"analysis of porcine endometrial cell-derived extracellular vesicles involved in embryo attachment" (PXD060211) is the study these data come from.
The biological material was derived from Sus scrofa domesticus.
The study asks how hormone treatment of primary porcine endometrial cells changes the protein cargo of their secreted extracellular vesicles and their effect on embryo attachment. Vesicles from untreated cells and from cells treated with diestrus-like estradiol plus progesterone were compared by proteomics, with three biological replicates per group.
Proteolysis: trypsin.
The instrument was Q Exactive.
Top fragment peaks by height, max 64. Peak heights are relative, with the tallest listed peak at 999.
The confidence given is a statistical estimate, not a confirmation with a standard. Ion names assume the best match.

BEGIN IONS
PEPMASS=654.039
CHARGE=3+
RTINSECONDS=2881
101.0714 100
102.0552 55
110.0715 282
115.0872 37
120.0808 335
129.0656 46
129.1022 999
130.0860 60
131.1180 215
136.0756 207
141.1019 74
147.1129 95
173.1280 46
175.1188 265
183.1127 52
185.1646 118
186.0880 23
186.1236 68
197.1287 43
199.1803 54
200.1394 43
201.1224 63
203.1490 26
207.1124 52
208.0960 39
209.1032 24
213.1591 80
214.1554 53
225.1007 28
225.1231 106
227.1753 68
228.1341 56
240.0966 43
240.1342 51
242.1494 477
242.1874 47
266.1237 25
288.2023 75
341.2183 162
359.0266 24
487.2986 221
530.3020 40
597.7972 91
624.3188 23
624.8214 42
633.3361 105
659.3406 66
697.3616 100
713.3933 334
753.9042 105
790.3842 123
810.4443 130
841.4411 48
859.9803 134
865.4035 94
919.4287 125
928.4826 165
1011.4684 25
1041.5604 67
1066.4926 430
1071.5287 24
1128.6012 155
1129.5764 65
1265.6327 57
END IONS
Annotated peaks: 101.07 = immonium Q, 102.06 = immonium E, 110.07 = immonium H, 175.12 = y1, 214.16 = a2, 225.12 = b2-NH3, 242.15 = b2, 266.12 = internal GAH, 341.22 = b3, 487.30 = y4, 624.82 = y11-NH3(2+), 633.34 = y11(2+), 697.36 = y13(2+), 713.39 = y6, 753.90 = y14(2+), 810.44 = y15(2+), 859.98 = y16(2+), 928.48 = y8, 1041.56 = y9, 1128.60 = y10
Proposed peptide: LQVLLGAHSLSQPEPSKR
Reliability: 99%
Molecular formula: C86H146N26O26 | Backbone bonds with an ion: 11 of 17 | Order not shown by the fragments: L1-Q2, G6-A7, S11-Q12, P13-E14, P15-K17